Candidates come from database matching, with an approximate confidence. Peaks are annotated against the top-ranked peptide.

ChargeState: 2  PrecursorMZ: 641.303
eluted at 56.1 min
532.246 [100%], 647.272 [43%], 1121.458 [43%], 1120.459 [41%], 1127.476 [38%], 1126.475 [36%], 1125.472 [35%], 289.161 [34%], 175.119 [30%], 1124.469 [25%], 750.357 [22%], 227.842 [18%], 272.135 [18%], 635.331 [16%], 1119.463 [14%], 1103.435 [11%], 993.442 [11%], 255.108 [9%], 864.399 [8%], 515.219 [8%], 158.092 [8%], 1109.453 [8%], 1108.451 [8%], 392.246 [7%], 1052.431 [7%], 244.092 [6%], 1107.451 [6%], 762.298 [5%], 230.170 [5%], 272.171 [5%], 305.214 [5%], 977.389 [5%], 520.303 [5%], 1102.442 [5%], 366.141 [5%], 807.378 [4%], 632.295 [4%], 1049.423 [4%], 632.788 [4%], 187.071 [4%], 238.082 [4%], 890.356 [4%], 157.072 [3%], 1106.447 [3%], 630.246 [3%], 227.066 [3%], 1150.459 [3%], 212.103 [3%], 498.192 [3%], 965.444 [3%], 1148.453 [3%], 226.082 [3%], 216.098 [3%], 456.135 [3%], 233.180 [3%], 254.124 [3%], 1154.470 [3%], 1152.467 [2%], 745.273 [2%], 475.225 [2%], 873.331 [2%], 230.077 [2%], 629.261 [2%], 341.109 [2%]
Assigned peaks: [(532.246, "y5"), (647.272, "y6"), (289.161, "y2"), (175.119, "y1"), (750.357, "b4"), (272.135, "y2-NH3"), (635.331, "b3"), (993.442, "b7"), (864.399, "b6"), (515.219, "y5-NH3"), (158.092, "y1-NH3"), (392.246, "b1"), (244.092, "QD internal"), (762.298, "y7"), (305.214, "tag ion"), (520.303, "b2"), (807.378, "b5"), (632.295, "precursor-H2O^2"), (632.788, "precursor-NH3^2"), (187.071, "GE internal"), (890.356, "y8"), (630.246, "y6-NH3"), (965.444, "a7"), (216.098, "QD-CO internal"), (745.273, "y7-NH3"), (475.225, "y4"), (873.331, "y8-NH3"), (230.077, "DGG internal"), (629.261, "y6-H2O")]
Proposed peptides:
* (+304.21)-SQDDGGENR: 0.99
Mods: a TMTpro tag on the N-terminus; Elemental formula: C43[13C]7H81N15[15N]2O22; Monoisotopic mass: 1280.5918 Da; Share of listed intensity explained: 50%; Bonds covered: 8 of 8; Protein: RNA-binding protein 10 (RBM10, P98175); Protein positions: 22-30; Taxon: Homo sapiens; Observed mass: 1280.591 Da; Residues the ladder does not order: none

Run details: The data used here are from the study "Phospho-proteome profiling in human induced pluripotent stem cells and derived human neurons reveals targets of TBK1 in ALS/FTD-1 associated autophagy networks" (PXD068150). The biological source of the sample is Homo sapiens. Conditions of this sample: method: TMTpro 18-plex, Orbitrap HCD MS2. Peptides were produced with trypsin as the protease. Fragmentation type: HCD.